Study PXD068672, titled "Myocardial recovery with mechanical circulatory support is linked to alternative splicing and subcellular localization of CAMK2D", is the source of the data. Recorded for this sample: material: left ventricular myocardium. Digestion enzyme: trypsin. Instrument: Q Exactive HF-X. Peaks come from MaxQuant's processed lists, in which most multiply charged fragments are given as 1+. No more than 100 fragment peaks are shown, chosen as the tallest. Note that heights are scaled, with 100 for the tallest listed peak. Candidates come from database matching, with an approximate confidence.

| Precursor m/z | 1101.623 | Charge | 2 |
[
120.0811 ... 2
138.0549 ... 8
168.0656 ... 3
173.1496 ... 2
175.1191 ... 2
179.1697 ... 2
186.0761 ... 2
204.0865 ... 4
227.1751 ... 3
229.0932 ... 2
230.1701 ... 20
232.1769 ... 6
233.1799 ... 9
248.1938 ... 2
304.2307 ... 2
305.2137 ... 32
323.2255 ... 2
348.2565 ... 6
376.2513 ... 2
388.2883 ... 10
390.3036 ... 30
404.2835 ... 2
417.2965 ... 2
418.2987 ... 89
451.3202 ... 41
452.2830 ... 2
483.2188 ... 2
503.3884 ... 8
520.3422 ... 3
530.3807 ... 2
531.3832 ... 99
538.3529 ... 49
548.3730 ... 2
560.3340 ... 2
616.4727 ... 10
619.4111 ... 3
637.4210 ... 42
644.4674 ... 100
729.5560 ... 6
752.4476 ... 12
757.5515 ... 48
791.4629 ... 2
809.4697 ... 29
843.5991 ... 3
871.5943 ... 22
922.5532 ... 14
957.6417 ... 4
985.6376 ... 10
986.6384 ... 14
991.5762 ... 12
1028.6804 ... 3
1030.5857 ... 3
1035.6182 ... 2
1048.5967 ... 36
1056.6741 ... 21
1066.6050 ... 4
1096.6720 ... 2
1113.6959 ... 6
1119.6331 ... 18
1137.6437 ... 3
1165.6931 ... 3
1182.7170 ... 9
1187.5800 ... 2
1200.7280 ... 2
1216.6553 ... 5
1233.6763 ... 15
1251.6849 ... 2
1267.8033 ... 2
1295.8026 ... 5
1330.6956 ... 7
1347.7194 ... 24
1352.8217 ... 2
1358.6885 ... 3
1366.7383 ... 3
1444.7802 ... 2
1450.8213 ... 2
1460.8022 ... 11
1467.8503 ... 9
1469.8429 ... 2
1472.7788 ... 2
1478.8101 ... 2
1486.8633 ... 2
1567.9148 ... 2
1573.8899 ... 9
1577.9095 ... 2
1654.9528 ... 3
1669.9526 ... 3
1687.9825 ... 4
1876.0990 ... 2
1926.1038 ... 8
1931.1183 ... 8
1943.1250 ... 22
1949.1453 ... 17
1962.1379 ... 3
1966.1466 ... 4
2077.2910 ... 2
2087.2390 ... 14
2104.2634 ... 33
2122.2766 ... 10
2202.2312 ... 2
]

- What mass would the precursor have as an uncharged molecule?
  2201.231 Da, i.e. (m/z − 1.00728) × 2.

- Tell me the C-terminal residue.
  Lysine (K).

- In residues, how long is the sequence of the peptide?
  A total of 15 residues.

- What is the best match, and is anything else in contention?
  (+304.21)-LLLINNAGS(+79.97)LGDVSK(+304.21)
Reliability: almost certain, 99%

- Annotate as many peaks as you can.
  644.4674	b3
531.3832	b2
418.2987	b1
538.3529	y2
757.5515	b4
637.4210	y3
451.3202	y1
1048.5967	y8-H3PO4
305.2137	whole tag
390.3036	a1
809.4697	y5
1347.7194	y11-H3PO4
871.5943	b5
1056.6741	b7
1119.6331	y9-H3PO4
1233.6763	y10-H3PO4
922.5532	y6
991.5762	y7-H3PO4
752.4476	y4
1460.8022	y12-H3PO4
985.6376	b6
616.4727	a3
1467.8503	b12-H3PO4
1182.7170	b9-H3PO4
1573.8899	y13-H3PO4
503.3884	a2
1113.6959	b8
729.5560	a4
1295.8026	b10-H3PO4
957.6417	a6
843.5991	a5
227.1751	LL internal
520.3422	y2-H2O
619.4111	y3-H2O
1028.6804	a7
2202.2312	precursor
1352.8217	b11-H3PO4
791.4629	y5-H2O
229.0932	NN internal
1096.6720	b8-NH3